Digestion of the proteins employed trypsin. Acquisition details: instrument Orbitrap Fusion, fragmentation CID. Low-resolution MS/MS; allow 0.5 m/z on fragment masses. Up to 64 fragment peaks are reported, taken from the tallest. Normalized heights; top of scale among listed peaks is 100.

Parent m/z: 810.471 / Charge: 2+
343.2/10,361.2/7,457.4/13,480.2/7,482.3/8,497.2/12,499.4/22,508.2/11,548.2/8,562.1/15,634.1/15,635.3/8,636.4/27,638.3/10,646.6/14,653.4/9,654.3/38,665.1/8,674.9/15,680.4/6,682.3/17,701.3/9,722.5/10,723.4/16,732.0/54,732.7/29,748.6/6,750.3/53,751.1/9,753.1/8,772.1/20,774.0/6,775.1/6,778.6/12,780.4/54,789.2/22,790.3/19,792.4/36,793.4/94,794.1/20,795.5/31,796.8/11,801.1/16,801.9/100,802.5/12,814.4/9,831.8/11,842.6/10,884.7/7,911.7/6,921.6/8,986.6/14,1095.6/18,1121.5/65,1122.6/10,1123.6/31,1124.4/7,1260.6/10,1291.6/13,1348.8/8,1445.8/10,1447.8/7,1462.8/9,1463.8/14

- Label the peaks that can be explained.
  497.2: y_5 | 1121.5: y_10 | 343.2: b_1 | 499.4: b_2 | 986.6: b_6 | 1123.6: b_7 | 1291.6: b_9 | 646.6: b_9²⁺ | 1348.8: b_10 | 674.9: b_10²⁺ | 1445.8: b_11 | 723.4: b_11²⁺ | 480.2: y_5-NH3 | 482.3: b_2-NH3 | 1095.6: a_7 | 801.9: precursor-H2O²⁺ | 1122.6: y_10 M+1

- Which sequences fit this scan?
    (tmt)-LRPLYNHPAGPR - 99%